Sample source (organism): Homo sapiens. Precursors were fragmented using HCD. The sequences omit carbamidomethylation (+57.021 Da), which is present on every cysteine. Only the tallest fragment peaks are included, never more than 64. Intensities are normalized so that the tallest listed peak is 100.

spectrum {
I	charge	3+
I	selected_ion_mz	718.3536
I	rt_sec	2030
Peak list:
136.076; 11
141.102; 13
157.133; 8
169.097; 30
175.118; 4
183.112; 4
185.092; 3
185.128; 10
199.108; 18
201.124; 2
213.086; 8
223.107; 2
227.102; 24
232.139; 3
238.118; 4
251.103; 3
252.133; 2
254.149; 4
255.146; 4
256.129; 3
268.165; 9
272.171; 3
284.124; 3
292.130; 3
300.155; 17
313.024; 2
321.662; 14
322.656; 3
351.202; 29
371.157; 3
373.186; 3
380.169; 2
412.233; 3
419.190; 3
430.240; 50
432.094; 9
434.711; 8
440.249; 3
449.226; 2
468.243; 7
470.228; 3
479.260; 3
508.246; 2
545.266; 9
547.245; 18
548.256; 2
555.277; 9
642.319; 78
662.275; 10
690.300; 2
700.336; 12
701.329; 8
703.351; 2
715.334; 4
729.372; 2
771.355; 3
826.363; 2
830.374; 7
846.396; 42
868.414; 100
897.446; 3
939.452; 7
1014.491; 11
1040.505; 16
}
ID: LADPASYQPAVTAPEPDASPR
Probability: 0.99
PTMs: none; Precursor error: -2.2 ppm; Explained intensity: 82%; Protein match: Mesoderm induction early response protein 2 (MIER2, Q8N344); Position in protein: 449-469; Stretches of unproven order: L1-A2, P4-A5, Y7-Q8, P9-A10, A18-S19
Peak identities:
y1 175.118
y2 272.171
y4 430.240
y5 545.266
y6 642.319
y6^2 321.662
y7 771.355
y8 868.414
y8^2 434.711
y9 939.452
y9^2 470.228
y10 1040.505
b2 185.128
b3 300.155
b5 468.243
b6 555.277
b8 846.396
b10 1014.491
y2-NH3 255.146
y4-H2O 412.233
b7-H2O 700.336
a2 157.133
a5 440.249
int. PA-CO 141.102
int. PA 169.097
int. VT-H2O 183.112
int. SP 185.092
int. PE-CO 199.108
int. VT 201.124
int. DP 213.086
int. SY-CO 223.107
int. PE 227.102
int. PAS-H2O 238.118
int. SY 251.103
int. PAS 256.129
int. PAV 268.165
int. ADP 284.124
int. YQ 292.130
int. DPAS 371.157
int. PASY 419.190
imm(Y) 136.076